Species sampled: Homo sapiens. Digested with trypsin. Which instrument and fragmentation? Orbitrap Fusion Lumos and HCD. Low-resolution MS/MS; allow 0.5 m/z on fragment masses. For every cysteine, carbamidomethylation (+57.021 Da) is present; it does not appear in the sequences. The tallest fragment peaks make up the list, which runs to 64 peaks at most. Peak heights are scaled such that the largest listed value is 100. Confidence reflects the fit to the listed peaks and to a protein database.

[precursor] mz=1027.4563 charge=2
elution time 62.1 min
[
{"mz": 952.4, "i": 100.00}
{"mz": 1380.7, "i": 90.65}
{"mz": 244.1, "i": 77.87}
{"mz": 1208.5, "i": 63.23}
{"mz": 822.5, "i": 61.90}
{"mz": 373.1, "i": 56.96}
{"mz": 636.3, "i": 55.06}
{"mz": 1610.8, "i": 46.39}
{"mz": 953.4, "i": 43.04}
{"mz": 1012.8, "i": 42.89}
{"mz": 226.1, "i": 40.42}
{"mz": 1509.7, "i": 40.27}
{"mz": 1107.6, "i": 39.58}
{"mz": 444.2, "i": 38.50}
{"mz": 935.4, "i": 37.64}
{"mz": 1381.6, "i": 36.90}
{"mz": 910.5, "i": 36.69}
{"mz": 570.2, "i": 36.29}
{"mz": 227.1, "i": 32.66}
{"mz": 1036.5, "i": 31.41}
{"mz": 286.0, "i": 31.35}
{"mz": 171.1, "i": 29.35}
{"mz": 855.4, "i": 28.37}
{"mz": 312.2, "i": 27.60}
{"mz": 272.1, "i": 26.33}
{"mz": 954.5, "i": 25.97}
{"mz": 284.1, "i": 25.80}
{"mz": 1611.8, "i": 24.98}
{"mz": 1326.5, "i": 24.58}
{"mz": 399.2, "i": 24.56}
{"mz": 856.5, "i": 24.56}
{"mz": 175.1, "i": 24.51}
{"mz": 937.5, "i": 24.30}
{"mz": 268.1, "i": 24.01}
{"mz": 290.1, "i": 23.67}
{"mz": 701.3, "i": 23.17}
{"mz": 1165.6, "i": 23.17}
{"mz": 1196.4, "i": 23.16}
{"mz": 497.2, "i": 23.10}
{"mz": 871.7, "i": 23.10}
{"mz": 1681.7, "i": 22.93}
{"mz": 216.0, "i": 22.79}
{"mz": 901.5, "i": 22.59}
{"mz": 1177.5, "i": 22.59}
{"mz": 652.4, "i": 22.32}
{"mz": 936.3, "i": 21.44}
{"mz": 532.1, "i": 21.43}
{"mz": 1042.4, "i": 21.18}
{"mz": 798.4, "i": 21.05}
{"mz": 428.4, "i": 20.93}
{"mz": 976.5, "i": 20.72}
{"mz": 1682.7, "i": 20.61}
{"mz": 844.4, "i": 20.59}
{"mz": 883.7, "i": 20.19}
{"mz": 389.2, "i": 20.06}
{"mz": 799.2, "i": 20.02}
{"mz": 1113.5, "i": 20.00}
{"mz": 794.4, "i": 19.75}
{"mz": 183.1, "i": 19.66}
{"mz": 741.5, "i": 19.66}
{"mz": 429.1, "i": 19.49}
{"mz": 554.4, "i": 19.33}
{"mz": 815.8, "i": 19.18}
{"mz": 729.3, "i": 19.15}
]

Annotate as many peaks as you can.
[(216.0, "a2"), (226.1, "b2-H2O"), (244.1, "b2"), (373.1, "b3"), (444.2, "b4"), (554.4, "y9 2+"), (636.3, "y5"), (822.5, "y6"), (935.4, "y7"), (936.3, "y7 13C"), (1036.5, "y8"), (1107.6, "y9"), (1208.5, "y10"), (1380.7, "y12"), (1381.6, "y12 13C"), (1509.7, "y13"), (1610.8, "y14"), (1611.8, "y14 13C"), (1681.7, "y15"), (1682.7, "y15 13C")]

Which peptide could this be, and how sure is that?
NEEATEGDTATLWCELSK
Probability: 99%

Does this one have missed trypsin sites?
None were missed.